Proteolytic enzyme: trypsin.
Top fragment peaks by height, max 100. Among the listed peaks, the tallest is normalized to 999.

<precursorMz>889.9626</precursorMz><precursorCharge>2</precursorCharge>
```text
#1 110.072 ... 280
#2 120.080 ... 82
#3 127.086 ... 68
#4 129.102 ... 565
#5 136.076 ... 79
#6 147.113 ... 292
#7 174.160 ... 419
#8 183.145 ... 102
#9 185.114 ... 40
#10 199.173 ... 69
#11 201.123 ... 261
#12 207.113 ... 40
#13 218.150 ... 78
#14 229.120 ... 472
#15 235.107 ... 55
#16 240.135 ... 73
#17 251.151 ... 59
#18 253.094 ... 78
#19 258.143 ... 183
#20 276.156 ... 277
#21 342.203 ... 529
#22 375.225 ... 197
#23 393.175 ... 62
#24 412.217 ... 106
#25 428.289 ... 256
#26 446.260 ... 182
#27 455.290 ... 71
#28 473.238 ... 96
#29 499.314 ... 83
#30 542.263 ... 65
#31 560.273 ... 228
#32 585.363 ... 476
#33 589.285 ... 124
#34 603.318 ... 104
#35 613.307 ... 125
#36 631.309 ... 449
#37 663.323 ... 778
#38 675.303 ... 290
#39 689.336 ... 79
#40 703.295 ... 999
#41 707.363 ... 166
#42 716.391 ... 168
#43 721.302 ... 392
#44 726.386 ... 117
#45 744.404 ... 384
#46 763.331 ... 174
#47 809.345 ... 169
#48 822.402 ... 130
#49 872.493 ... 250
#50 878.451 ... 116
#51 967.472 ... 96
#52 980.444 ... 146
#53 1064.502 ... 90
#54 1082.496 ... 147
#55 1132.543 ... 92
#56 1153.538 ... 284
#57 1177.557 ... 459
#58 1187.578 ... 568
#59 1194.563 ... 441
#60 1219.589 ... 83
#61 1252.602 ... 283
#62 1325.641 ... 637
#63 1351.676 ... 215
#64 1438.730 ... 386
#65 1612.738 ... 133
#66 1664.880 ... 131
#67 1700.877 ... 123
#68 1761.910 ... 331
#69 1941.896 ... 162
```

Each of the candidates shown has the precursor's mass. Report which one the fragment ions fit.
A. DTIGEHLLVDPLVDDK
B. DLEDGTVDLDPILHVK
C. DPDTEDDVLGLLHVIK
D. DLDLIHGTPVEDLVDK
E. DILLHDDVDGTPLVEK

Which one? E, DILLHDDVDGTPLVEK. Count of matched b and y ions: 1 for A, 2 for B, 1 for C, 3 for D and 11 for E.

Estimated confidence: 0.99
Fragment matches: 110.072: imm H | 129.102: y1-18 | 147.113: y1 | 201.123: a2 | 229.120: b2 | 258.143: y2-18 | 276.156: y2 | 342.203: b3 | 375.225: y3 | 455.290: b4 | 585.363: y5 | 707.363: b6 | 822.402: b7 | 1187.578: y11 | 1194.563: b11
Probably mixed in: ATGTVVVADTGDFESIAK (2+), giving 218.150: y2 | 967.472: y9 | 1082.496: y10 | 1153.538: y11 | 1252.602: y12 | 1351.676: y13